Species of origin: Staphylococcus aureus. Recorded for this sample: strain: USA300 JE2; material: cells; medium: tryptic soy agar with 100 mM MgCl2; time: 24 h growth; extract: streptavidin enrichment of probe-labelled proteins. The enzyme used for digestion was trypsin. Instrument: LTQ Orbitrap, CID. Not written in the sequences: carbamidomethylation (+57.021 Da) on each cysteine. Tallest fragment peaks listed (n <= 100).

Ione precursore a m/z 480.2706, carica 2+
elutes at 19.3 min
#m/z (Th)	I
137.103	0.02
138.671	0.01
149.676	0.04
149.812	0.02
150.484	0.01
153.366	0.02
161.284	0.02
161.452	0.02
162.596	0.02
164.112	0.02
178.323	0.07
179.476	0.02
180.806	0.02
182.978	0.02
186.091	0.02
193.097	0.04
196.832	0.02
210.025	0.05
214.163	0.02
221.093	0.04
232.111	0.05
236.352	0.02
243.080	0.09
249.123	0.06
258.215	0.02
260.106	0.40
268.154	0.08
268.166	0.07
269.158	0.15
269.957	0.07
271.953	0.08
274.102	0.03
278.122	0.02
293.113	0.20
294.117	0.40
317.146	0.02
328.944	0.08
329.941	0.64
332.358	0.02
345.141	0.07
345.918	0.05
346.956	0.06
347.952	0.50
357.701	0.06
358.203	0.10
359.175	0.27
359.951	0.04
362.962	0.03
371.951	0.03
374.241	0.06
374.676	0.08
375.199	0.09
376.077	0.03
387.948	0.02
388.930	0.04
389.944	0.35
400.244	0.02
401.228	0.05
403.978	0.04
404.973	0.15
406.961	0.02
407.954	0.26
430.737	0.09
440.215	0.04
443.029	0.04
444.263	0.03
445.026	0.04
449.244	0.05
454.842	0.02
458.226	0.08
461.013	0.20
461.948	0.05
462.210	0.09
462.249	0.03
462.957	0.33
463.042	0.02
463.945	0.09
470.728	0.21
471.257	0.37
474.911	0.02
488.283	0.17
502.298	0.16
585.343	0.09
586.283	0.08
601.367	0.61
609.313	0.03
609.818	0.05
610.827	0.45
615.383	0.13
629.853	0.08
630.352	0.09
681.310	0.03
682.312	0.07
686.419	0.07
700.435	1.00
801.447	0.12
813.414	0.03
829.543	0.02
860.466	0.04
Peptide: VCVIINNK
Estimated confidence: 0.99
Also possible: -
Modifications: only the fixed ones
Formula: C41H74N12O12S
Monoisotopic mass: 958.5270 Da
Error: -0.4 ppm
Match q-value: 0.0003
Residues the ladder does not order: N6-K8
Peak labels: {"375.199": "y3", "488.283": "y4", "601.367": "y5", "700.435": "y6", "860.466": "y7", "430.737": "y7++", "260.106": "b2", "359.175": "b3", "585.343": "b5", "232.111": "a2"}